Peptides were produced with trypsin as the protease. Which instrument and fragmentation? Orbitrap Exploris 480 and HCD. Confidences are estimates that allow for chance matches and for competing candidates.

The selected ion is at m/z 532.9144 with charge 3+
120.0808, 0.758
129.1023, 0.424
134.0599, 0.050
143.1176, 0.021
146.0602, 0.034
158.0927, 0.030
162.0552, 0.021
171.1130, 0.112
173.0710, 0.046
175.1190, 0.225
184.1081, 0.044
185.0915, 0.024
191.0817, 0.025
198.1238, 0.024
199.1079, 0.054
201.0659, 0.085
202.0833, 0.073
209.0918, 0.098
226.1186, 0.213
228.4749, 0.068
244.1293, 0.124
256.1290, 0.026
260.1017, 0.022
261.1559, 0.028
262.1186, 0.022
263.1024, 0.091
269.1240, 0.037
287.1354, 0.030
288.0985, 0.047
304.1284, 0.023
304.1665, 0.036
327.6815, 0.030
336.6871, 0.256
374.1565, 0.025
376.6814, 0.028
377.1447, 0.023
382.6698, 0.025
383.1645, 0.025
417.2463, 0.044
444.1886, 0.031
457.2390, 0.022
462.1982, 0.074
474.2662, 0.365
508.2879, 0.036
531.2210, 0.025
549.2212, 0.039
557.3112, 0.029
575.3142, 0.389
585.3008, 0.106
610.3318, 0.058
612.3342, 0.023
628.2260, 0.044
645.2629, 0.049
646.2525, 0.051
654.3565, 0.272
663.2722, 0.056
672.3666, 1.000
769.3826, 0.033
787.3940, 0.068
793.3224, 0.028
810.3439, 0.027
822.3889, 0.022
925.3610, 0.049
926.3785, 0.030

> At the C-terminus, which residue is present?
Arginine [R].

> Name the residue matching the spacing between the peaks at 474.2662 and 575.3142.
The gap is 101.0480, which matches threonine (T), residue mass 101.0477.

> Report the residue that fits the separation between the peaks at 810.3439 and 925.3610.
The spacing of 115.0171 matches aspartate (D), whose residue mass is 115.0269.

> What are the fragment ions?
{"175.1190": "y1 +R", "417.2463": "y3 +LE", "474.2662": "y4 +G", "575.3142": "y5 +T", "672.3666": "y6 +P", "336.6871": "y6(2+)", "787.3940": "y7 +D", "244.1293": "b2 +DK", "462.1982": "b3 +W[+31.9898]", "663.2722": "b5 +SN", "810.3439": "b6 +F", "925.3610": "b7 +D", "158.0927": "y1-NH3", "287.1354": "y2-NH3", "457.2390": "y4-NH3", "654.3565": "y6-H2O", "327.6815": "y6-H2O(2+)", "769.3826": "y7-H2O", "226.1186": "b2-H2O", "444.1886": "b3-H2O", "531.2210": "b4-H2O", "645.2629": "b5-H2O", "646.2525": "b5-NH3", "143.1176": "internal-GL-CO", "171.1130": "internal-GL", "199.1079": "internal-PT", "202.0833": "internal-SN", "256.1290": "internal-PTG", "262.1186": "internal-NF", "263.1024": "internal-FD", "377.1447": "internal-NFD", "120.0808": "F immonium"}

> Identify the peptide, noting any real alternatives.
DKW[+31.9898]SNFDPTGLER
Reliability: 0.90

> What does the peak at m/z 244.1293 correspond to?
Peak m/z 244.1293 -> b2: the first 2 residues (DK), charge 1+.

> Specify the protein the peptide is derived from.
ATPase family AAA domain-containing protein 3A (ATAD3A, Q9NVI7), residues 45 to 57; the same sequence is also encoded elsewhere (other genes: 1).

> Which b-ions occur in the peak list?
b2, b3, b5, b6 and b7.

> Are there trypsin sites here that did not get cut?
The peptide has 1, after K2.